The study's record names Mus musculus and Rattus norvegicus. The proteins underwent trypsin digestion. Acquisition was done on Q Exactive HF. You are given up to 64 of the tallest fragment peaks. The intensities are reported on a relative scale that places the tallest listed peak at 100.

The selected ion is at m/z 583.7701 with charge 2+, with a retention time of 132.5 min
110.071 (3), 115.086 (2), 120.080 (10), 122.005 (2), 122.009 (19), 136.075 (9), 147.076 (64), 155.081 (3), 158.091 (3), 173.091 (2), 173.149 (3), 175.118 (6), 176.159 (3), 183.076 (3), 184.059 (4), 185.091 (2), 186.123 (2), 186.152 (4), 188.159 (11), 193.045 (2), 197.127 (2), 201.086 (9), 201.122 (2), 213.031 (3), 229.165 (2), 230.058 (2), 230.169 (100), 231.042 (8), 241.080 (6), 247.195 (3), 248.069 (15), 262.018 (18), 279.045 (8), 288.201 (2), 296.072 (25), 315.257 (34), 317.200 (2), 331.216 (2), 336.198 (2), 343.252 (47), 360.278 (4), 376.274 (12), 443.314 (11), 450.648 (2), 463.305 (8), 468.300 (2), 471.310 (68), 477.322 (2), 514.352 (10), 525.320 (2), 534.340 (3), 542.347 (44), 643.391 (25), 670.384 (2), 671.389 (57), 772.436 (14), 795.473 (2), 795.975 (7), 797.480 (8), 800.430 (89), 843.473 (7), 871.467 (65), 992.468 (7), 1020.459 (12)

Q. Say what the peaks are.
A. 147.08 = y1; 296.07 = y2; 343.25 = b1; 471.31 = b2; 542.35 = b3; 671.39 = b4; 800.43 = b5; 871.47 = b6; 1020.46 = b7; 279.05 = y2-NH3; 525.32 = b3-NH3; 315.26 = a1; 443.31 = a2; 514.35 = a3; 643.39 = a4; 772.44 = a5; 843.47 = a6; 992.47 = a7; 173.09 = internal-AE-CO; 183.08 = internal-AE-H2O; 201.09 = internal-AE; 230.17 = whole tag

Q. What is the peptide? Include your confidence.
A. {"(+229.16)-LQAEEAC(+45.99)Q": "99%"}

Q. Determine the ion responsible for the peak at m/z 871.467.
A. The peak at m/z 871.467 is b6: the first 6 residues (LQAEEA), charge 1+.

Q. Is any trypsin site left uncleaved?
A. None present.

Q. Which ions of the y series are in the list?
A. y1 and y2.